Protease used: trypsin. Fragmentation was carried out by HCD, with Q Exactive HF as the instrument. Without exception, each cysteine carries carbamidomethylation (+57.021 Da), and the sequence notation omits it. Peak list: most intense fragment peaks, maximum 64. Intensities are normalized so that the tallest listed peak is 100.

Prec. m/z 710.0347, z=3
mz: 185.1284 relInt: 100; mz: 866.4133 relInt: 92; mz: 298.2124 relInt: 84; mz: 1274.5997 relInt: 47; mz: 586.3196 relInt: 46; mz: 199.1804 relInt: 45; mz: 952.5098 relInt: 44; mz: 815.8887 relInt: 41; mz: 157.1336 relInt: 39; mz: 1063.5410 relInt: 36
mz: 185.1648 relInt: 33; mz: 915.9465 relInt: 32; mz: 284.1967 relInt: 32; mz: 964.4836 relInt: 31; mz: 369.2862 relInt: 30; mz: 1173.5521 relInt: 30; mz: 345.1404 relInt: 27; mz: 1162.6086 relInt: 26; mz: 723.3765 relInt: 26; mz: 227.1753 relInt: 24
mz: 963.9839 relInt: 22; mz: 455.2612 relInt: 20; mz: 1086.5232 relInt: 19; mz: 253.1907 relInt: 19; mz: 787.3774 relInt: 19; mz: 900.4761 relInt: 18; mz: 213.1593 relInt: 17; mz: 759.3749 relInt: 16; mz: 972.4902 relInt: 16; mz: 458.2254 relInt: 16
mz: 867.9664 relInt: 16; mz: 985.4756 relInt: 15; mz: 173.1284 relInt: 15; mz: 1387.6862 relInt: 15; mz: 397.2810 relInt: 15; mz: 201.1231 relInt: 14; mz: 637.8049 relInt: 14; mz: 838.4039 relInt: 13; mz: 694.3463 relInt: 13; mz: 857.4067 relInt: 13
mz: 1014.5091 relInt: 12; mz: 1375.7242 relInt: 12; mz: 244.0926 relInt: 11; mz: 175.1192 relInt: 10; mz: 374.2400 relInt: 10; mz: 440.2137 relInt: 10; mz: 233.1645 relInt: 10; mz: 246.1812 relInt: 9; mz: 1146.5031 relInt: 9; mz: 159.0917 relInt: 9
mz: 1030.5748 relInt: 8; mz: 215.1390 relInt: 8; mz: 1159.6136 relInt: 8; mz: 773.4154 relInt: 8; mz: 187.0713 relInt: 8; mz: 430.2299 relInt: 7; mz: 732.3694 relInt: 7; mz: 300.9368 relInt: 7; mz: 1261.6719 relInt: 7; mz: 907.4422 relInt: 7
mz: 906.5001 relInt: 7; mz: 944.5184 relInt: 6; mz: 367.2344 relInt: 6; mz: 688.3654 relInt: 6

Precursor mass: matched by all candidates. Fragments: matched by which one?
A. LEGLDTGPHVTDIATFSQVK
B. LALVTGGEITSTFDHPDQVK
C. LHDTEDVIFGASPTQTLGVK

The answer is B. The b and y ion matches total 2 for A, 20 for B and 1 for C.

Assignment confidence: 0.99
Peak identities: 246.1812 y2+; 374.2400 y3+; 586.3196 y5+; 723.3765 y6+; 838.4039 y7+; 985.4756 y8+; 1086.5232 y9+; 1173.5521 y10+; 1274.5997 y11+; 637.8049 y11++; 1387.6862 y12+; 694.3463 y12++; 787.3774 y14++; 815.8887 y15++; 866.4133 y16++; 915.9465 y17++; 972.4902 y18++; 185.1284 b2+; 298.2124 b3+; 397.2810 b4+; 857.4067 y16-H2O++; 907.4422 y17-NH3++; 963.9839 y18-NH3++; 157.1336 a2+; 369.2862 a4+; 173.1284 internal VT-CO; 185.1648 internal LV-CO; 187.0713 internal GE; 201.1231 internal VT; 213.1593 internal LV; 215.1390 internal IT; 244.0926 internal DQ; 284.1967 internal ALV; 345.1404 internal TGGE; 440.2137 internal PDQV; 964.4836 y18-NH3++ 13C